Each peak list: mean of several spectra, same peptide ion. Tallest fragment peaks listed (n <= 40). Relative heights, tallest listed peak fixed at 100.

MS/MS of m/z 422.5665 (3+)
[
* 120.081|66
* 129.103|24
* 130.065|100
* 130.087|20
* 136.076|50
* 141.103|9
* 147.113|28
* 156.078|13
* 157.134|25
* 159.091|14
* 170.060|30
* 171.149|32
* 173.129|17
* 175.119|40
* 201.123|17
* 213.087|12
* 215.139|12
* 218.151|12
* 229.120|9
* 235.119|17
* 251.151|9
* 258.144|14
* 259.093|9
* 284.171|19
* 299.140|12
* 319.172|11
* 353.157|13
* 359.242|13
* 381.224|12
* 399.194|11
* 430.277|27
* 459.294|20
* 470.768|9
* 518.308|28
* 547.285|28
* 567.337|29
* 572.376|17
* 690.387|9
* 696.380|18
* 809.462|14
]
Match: VVEELEHALAR
P(correct): 0.99
Modifications: none
Matched intensity: 22%
Bonds covered: 6 of 10
From protein: 3-oxoacyl-[acyl-carrier-protein] synthase 1 (fabB, P0A953)
Protein's organism: Escherichia coli
Order not shown by the fragments: V1-E4, L9-A10
Labelled peaks:
* 171.15 = a2+
* 175.12 = y1+
* 284.17 = y5++
* 359.24 = y3+
* 430.28 = y4+
* 567.34 = y5+
* 696.38 = y6+
* 809.46 = y7+

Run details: Taxonomy: Escherichia coli. Fragmentation type: HCD.